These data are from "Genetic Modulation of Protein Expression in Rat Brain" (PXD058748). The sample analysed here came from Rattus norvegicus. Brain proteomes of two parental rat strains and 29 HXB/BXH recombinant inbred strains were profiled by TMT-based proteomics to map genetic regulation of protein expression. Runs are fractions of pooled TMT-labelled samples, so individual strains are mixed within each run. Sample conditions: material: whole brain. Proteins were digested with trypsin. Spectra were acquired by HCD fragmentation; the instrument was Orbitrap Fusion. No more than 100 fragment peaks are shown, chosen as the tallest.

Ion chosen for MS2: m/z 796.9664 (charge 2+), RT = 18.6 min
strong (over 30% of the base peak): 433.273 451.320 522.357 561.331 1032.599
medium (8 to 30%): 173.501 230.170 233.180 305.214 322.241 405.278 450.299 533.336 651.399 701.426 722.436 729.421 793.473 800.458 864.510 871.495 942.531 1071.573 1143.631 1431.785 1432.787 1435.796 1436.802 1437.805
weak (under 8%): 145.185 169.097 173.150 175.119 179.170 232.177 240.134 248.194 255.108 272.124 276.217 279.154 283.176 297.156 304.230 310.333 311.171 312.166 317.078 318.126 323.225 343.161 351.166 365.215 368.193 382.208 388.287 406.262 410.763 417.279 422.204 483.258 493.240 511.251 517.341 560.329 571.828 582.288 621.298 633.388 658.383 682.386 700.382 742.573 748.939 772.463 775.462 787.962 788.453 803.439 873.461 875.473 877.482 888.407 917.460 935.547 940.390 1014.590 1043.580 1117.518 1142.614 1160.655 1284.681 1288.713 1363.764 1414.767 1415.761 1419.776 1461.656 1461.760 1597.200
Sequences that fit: {"[+304.2071]-QQPAAAAEAK[+304.2071]": "very high"}
Chemical formula: C57[13C]14H119N15[15N]4O21
Theoretical neutral mass: 1591.9179 Da
Precursor mass error: +0.2 ppm
Explained intensity: 69%
Bond coverage: 9 of 9
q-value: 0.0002
Source protein: MICAL-like protein 1 (Micall1, D3ZQL6)
Taxon: Rattus norvegicus
Peak identities: 451.320 (y1), 522.357 (y2), 651.399 (y3), 722.436 (y4), 793.473 (y5), 864.510 (y6), 935.547 (y7), 1032.599 (y8), 1160.655 (y9), 433.273 (b1), 561.331 (b2), 658.383 (b3), 729.421 (b4), 800.458 (b5), 871.495 (b6), 942.531 (b7), 1071.573 (b8), 1142.614 (b9), 633.388 (y3-H2O), 775.462 (y5-H2O), 1014.590 (y8-H2O), 1143.631 (y9-NH3), 571.828 (y9-H2O^2), 405.278 (a1), 533.336 (a2), 701.426 (a4), 772.463 (a5), 1043.580 (a8), 787.962 (parent-H2O^2), 788.453 (parent-NH3^2), 169.097 (internal PA), 240.134 (internal PAA), 272.124 (internal AAE), 297.156 (internal QPA), 311.171 (internal PAAA), 343.161 (internal AAAE), 368.193 (internal QPAA), 382.208 (internal PAAAA), 511.251 (internal PAAAAE), 305.214 (cleaved tag)